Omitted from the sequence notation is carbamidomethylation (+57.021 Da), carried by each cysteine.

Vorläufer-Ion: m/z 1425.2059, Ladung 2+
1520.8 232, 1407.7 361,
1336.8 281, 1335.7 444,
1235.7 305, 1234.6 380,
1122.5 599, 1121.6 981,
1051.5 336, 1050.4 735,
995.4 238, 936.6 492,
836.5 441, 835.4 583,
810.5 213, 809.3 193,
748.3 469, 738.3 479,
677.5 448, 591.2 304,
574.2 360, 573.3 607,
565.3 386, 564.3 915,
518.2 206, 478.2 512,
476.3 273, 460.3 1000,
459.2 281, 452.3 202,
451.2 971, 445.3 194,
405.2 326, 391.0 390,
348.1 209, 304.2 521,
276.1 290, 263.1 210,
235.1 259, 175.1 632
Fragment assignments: y1 +R 175.1; y2 +E 304.2; y3 +F 451.2; y4 +L 564.3; y5 +L 677.5; y6 +A 748.3; y7 +S 835.4; y8 +T 936.6; y9 +N 1050.4; y10 +A 1121.6; y11 +L 1234.6; y12 +T 1335.7; b2 +DF 263.1; b3 +Q 391.0; b4 +S 478.2; b5 +L 591.2; b6 +M[Oxidation] 738.3; b7 +A 809.3; b9 +GE 995.4; b5-H2O 573.3; a2 235.1; y3 13C 452.3; y4 13C 565.3; y9 13C 1051.5; y10 13C 1122.5; y11 13C 1235.7; y12 13C 1336.8
Suggested sequence: DFQSLM[Oxidation]AGETSFLATLANTSALLFER
ID confidence: near certain, 99%
Not ruled out: none
Modifications: oxidation on M6 | Molecular formula: C126H197N31O42S | Monoisotopic mass: 2848.3953 Da | Precursor mass error: +0.7 ppm | Intensity explained: 75% | Backbone bonds with an ion: 19 of 25 | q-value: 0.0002 | Precursor neutral mass: 2848.397 Da | Residues whose order the peaks leave open: D1-F2, G8-E9, T10-A14

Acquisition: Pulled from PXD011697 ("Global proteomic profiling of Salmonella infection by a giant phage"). Proteins were cut into peptides with trypsin. Which instrument? Orbitrap Fusion Lumos. Fragment masses are of low resolution, good to about 0.5 m/z.